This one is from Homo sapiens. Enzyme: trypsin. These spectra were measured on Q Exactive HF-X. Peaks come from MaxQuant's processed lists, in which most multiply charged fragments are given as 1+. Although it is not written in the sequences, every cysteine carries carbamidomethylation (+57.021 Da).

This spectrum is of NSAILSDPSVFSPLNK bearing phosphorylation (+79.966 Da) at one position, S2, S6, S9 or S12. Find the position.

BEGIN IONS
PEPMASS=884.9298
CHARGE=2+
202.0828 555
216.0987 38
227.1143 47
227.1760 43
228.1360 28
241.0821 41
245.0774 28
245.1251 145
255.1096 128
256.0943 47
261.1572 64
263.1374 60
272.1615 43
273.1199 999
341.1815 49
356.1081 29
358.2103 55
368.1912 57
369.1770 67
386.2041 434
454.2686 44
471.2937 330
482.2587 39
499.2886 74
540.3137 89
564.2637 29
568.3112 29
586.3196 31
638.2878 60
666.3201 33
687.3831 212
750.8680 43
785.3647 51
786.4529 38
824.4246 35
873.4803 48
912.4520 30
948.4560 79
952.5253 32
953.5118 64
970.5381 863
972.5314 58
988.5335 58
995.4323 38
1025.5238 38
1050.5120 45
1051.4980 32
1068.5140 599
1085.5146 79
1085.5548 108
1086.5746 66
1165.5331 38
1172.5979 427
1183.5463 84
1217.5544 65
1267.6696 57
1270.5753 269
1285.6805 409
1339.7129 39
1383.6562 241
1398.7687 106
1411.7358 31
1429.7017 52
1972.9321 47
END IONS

The modification is placed on S12, which gives NSAILSDPSVFS[Phospho]PLNK. A fit to y5 at 638.2878 and y6 at 785.3647 is obtained with S12 and not with S9. Ion(s) y5 at 638.2878, y9 at 1068.5140 and y10 at 1183.5463: match for S12, no match for S6. The observation of b2 at 202.0828, b3 at 273.1199 and y9 at 1068.5140 is consistent with S12 and inconsistent with S2.

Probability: 99%
Identified fragments: 273.1199 -> b3, 970.5381 -> y9-H3PO4, 1068.5140 -> y9, 202.0828 -> b2, 386.2041 -> b4, 1172.5979 -> y11-H3PO4, 1285.6805 -> y12-H3PO4, 471.2937 -> y4, 1270.5753 -> y11, 1383.6562 -> y12, 687.3831 -> y6-H3PO4, 245.1251 -> a3, 255.1096 -> b3-H2O, 1398.7687 -> y13-H3PO4, 540.3137 -> y5-H3PO4, 1183.5463 -> y10, 499.2886 -> b5, 369.1770 -> b4-NH3, 261.1572 -> y2, 638.2878 -> y5, 368.1912 -> b4-H2O, 358.2103 -> a4, 785.3647 -> y6, 873.4803 -> y8-H3PO4, 256.0943 -> b3-NH3, 1050.5120 -> y9-H2O, 454.2686 -> y4-NH3, 272.1615 -> int. SAI, 227.1760 -> int. IL, 482.2587 -> b5-NH3, 786.4529 -> y7-H3PO4, 1165.5331 -> y10-H2O, 1051.4980 -> y9-NH3, 586.3196 -> b6, 568.3112 -> b6-H2O, 228.1360 -> int. LN